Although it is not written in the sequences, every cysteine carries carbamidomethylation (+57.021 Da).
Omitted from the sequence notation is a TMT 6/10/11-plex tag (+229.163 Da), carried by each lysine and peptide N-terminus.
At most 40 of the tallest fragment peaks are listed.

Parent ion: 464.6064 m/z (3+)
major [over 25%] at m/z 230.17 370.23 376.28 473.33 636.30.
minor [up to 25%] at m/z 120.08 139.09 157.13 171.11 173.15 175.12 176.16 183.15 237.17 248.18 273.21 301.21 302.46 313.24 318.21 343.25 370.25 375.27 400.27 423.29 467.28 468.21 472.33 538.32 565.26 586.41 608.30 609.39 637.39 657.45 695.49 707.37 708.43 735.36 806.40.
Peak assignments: 171.11 int. AV; 230.17 whole tag; 237.17 y2 2+; 273.21 a1; 301.21 b1; 370.23 b2-H3PO4; 370.25 y5-NH3 2+; 376.28 y1; 467.28 b3-H3PO4; 468.21 b2; 473.33 y2; 538.32 b4-H3PO4; 565.26 b3; 586.41 y3; 608.30 a4; 636.30 b4; 637.39 b5-H3PO4; 657.45 y4; 707.37 a5; 708.43 b6-H3PO4; 735.36 b5; 806.40 b6
Shortlist:
1) AS[Phospho]PAVALPK [confident]
Chemical formula: C55[13C]8H109N12[15N]2O18P
Matched intensity: 87%
Cleavages seen: 8 of 8
Order taken from the database: none

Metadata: The sample analysed here came from Homo sapiens. Recorded for this sample: strain: MCF-7; material: cells; mixed conditions: estrogen; estrogen plus rapamycin. Instrument of acquisition: Q Exactive.